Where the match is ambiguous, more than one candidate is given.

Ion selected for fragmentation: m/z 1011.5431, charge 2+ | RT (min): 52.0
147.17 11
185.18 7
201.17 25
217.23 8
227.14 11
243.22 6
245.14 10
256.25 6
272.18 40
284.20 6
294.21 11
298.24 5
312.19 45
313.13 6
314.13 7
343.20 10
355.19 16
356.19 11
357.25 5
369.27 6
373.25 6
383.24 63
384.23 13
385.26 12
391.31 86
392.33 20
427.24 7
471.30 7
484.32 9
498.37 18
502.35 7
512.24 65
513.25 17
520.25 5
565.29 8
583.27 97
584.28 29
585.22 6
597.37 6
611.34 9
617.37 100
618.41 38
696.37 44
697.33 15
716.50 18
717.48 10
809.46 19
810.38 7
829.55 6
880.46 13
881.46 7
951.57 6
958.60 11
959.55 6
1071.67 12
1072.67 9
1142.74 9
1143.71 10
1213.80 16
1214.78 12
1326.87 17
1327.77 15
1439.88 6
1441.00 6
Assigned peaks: y1 +K 147.17 | y3 +PF 391.31 | y4 +E 520.25 | y5 +P 617.37 | y6 +V 716.50 | y7 +I 829.55 | y8 +E 958.60 | y9 +L 1071.67 | y10 +A 1142.74 | y11 +A 1213.80 | y12 +I 1326.87 | y13 +I 1439.88 | b3 +(pyro)-QEA 312.19 | b4 +A 383.24 | b5 +E 512.24 | b6 +A 583.27 | b7 +I 696.37 | b8 +I 809.46 | b9 +A 880.46 | b10 +A 951.57 | y3-H2O 373.25 | y4-H2O 502.35 | b6-H2O 565.29 | a3 284.20 | a4 355.19 | a5 484.32 | y2 or b3-H2O 294.21 | b4 isotope 384.23 | y3 isotope 392.33 | b5 isotope 513.25 | b6 isotope 584.28 | y5 isotope 618.41 | b7 isotope 697.33 | y6 isotope 717.48 | b8 isotope 810.38 | b9 isotope 881.46 | y8 isotope 959.55 | y9 isotope 1072.67 | y11 isotope 1214.78 | y12 isotope 1327.77 | y13 isotope 1441.00
Hits:
- (pyro)-QEAAEAIIAALEIVPEPFK: very high
Mods: cyclisation to pyroglutamate on the N-terminus
Mass error: -0.2 ppm
Intensity explained: 80%
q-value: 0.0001
Source protein: 26S proteasome non-ATPase regulatory subunit 2 (409475, A0A7M7RCJ6)
Protein positions: 551-569
Order not fixed by the main ion series: Q1-A3, P17-F18

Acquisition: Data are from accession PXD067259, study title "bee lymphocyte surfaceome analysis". The material is from Apis mellifera. Experimental condition: material: hemocytes; extract: cell-surface tryptic shaving peptides. Digestion enzyme: trypsin. How were the spectra acquired? On Orbitrap Exploris 240, using HCD. Fragment m/z values are accurate only to about 0.5.